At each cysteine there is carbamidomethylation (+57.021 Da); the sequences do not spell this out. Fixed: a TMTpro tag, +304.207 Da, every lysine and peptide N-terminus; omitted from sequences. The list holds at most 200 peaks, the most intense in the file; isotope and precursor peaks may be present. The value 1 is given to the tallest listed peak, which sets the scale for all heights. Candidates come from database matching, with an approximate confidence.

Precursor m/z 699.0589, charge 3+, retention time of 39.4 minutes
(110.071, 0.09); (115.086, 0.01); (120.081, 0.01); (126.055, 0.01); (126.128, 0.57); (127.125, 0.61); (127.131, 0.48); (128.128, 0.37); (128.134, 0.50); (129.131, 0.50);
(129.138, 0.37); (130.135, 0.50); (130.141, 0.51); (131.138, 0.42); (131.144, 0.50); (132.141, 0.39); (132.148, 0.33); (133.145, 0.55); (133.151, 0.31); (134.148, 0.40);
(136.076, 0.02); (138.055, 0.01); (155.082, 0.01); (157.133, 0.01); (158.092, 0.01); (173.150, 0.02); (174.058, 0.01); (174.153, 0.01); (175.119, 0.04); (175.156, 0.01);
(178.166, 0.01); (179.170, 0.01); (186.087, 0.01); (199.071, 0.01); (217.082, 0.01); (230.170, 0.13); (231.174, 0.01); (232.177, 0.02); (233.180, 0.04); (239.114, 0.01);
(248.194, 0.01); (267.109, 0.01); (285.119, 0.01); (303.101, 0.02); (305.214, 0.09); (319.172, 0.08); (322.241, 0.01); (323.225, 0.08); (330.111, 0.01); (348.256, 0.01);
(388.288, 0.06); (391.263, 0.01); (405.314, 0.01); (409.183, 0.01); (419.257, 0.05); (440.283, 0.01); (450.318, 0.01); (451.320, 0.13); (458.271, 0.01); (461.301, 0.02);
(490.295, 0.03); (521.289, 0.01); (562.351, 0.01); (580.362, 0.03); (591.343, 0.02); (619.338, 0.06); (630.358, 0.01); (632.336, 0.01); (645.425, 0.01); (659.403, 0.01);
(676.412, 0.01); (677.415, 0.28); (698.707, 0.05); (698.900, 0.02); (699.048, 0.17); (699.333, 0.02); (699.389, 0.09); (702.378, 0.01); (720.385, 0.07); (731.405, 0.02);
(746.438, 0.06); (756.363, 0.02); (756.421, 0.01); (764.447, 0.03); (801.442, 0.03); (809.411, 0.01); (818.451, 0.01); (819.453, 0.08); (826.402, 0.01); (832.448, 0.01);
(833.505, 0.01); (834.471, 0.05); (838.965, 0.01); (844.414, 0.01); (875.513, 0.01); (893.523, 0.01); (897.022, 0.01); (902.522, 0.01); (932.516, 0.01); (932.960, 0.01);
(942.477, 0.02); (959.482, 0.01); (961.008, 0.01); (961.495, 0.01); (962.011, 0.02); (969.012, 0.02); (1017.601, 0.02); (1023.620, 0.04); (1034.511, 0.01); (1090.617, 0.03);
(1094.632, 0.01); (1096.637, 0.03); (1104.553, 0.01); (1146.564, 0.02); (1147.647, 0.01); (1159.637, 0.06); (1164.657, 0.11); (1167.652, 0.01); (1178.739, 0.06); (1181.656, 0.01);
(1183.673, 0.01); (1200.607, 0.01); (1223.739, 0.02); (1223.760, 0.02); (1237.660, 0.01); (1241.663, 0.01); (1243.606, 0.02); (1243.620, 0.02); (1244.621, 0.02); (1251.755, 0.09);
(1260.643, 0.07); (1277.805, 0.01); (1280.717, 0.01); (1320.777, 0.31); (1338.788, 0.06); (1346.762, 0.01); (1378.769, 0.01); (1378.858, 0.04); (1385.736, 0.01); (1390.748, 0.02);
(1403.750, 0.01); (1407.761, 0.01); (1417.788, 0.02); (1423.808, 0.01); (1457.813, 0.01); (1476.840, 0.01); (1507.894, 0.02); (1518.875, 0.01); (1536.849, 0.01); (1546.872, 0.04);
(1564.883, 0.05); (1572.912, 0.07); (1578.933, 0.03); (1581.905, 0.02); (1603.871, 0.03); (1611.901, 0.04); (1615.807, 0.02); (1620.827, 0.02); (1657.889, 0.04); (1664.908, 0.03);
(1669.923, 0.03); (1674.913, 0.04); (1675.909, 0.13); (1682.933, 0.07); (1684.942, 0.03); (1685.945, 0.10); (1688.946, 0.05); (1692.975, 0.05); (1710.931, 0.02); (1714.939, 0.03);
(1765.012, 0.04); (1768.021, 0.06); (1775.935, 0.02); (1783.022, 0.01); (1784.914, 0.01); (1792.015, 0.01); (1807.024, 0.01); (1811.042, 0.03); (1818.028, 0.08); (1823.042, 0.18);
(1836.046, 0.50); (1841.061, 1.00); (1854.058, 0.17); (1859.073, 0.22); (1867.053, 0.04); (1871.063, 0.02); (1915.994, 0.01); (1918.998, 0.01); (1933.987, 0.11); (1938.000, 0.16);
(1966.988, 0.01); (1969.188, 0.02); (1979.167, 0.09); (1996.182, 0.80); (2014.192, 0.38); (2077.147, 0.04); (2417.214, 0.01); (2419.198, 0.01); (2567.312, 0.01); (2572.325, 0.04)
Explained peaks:
126.128 → tag reporter
127.125 → tag reporter
127.131 → tag reporter
128.128 → tag reporter
128.134 → tag reporter
129.131 → tag reporter
129.138 → tag reporter
130.135 → tag reporter
130.141 → tag reporter
131.138 → tag reporter
131.144 → tag reporter
132.141 → tag reporter
132.148 → tag reporter
133.145 → tag reporter
133.151 → tag reporter
134.148 → tag reporter
305.214 → cleaved tag
391.263 → a1
419.257 → b1
451.320 → y1
490.295 → b2
562.351 → y2-H2O
580.362 → y2
591.343 → a3
619.338 → b3
659.403 → y3-H2O
677.415 → y3
702.378 → b4-H2O
720.385 → b4
746.438 → y4-H3PO4
801.442 → b5-H2O
819.453 → b5
826.402 → y4-H2O
838.965 → y9^2
844.414 → y4
1178.739 → y5-H3PO4
1223.760 → a6
1251.755 → b6
1277.805 → y6-H3PO4
1320.777 → b7-H3PO4
1378.858 → y7-H3PO4
1476.840 → y7
1507.894 → y8-H3PO4
1546.872 → b9-H3PO4
1578.933 → y9-H3PO4
Match: NAETVKS(+79.97)PEK (secure, 99%)
Modifications: phosphorylation on S7
Calculated mass: 2094.1544 Da
Explained intensity: 55%
Cleavages seen: 9 of 9
Protein: AP-3 complex subunit delta-1 (Ap3d1, F7F0K5)
Protein positions: 819-828
Species: Rattus norvegicus
Observed mass: 2094.155 Da

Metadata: Species sampled: Rattus norvegicus. Sample details: material: hippocampus; time: young adult (8 weeks old at start); tmt mix: ethanol gavage and water gavage rats; fraction: 20. Peptides were produced with trypsin as the protease. The instrument in this experiment was Q Exactive HF.